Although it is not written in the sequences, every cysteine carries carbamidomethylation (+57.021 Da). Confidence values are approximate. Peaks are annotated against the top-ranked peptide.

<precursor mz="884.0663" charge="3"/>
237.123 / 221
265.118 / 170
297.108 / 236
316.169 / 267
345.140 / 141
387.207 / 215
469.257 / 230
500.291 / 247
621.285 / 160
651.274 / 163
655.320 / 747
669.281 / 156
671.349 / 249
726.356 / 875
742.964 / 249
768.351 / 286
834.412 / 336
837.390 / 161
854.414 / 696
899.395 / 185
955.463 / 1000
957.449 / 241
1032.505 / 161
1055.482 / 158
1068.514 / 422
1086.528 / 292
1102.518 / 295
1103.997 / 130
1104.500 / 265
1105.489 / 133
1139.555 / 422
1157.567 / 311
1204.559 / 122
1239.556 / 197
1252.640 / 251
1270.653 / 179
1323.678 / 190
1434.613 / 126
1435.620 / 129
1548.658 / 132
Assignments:
y3 +FFR 469.257
y5 +GE 655.320
y6 +A 726.356
y7 +Q 854.414
y8 +T 955.463
y19^2 1103.997
y22^2 +GDV 1239.556
b4 345.140
b7 +VAR 671.349
b8 +Y 834.412
b10 +PT 1032.505
b12 +GD 1204.559
b14 +DD 1434.613
b15 +N 1548.658
y7-17 837.390
y19^2 iso1 1104.500
b14 iso1 1435.620
Proposed sequence: ATGDVARYPTGDDDNFTQAGEFFR (0.99)
Molecular formula: C115H164N32O41 | Precursor error: +1.5 ppm | Backbone bonds with an ion: 14 of 23 | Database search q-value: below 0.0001 | From protein: Catalase (CAT, D7G1K9) | Precursor neutral mass: 2649.177 Da | Stretches of unproven order: A1-T2, G3-D4, A6-R7, P9-T10, G11-D12, G20-E21, F22-R24

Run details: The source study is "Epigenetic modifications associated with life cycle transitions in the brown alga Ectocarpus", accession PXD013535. Organism: Ectocarpus siliculosus. Recorded for this sample: strain: Ec32; material: histones from isolated nuclei; extract: acid-extracted histones, SDS-PAGE gel band, protease digest. The digest was prepared with trypsin. Instrument: Q Exactive HF-X (fragmentation by HCD).